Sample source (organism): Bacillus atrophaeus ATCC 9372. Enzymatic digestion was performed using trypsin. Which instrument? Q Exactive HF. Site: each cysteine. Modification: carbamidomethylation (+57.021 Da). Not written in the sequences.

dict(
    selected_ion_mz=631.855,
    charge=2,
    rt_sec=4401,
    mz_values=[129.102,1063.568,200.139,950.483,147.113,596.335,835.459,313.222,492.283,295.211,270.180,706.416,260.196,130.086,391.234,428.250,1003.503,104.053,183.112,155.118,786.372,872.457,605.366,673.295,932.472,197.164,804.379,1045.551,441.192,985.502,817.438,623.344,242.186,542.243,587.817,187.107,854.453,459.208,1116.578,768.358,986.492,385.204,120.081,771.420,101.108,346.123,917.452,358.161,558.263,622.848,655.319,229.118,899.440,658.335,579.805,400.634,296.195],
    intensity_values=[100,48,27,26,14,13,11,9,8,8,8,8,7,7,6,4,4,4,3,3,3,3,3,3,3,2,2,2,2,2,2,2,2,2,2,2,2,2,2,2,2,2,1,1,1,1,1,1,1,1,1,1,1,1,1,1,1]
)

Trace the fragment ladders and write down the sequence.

Given a precursor m/z of 631.855 and a charge of 2+, the neutral mass equals 1261.695 Da.

y ladder, starting at 19.018 for water plus a proton, read from the C-terminus:
y1 147.113: +128.095 = K
y2 260.196: +113.083 = L/I
y3 391.234: +131.038 = M
y4 492.283: +101.049 = T
y5 605.366: +113.083 = L/I
y6 706.416: +101.050 = T
y7 835.459: +129.043 = E
y8 950.483: +115.024 = D
y9 1063.568: +113.085 = L/I
What is left from the last y ion to MH+: 199.13 = maybe A + K; order not shown

The b ladder begins at 1.007 (a proton) and is read from the N-terminus:
b2 200.139: +199.132 = maybe A + K; order not shown
b3 313.222: +113.083 = L/I
b4 428.250: +115.028 = D
b6 658.335: +230.085 = maybe E + T; order not shown
b7 771.420: +113.085 = L/I
b9 1003.503: +232.083 = maybe M + T; order not shown
From the end of the b ladder to the whole peptide (MH+, less water): 241.19 = maybe K + L/I; order not shown

Sequence with mass gaps: <gap 199.132>LDETLTMLK. I and L are not distinguished.

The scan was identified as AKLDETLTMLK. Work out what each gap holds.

199.132: AK, 199.132 by calculation
Total: 1261.695 Da calculated, 1261.695 Da from the precursor.

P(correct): 0.99
Ion assignments:
129.10,y1-18
1063.57,y9
200.14,b2
950.48,y8
147.11,y1
596.34,y10^2
835.46,y7
313.22,b3
492.28,y4
295.21,b3-18
706.42,y6
260.20,y2
130.09,y1-17
391.23,y3
428.25,b4
1003.50,b9
104.05,Imm-M
183.11,b2-17
605.37,y5
932.47,y8-18
1045.55,y9-18
985.50,b9-18
817.44,y7-18
623.34,prec-17^2
242.19,y2-18
587.82,y10-17^2
854.45,b8-18
459.21,int LDET
986.49,b9-17
771.42,b7
101.11,Imm-K
346.12,int DET
358.16,int LDE
622.85,prec-18^2
229.12,int LD
658.34,b6
296.20,b3-17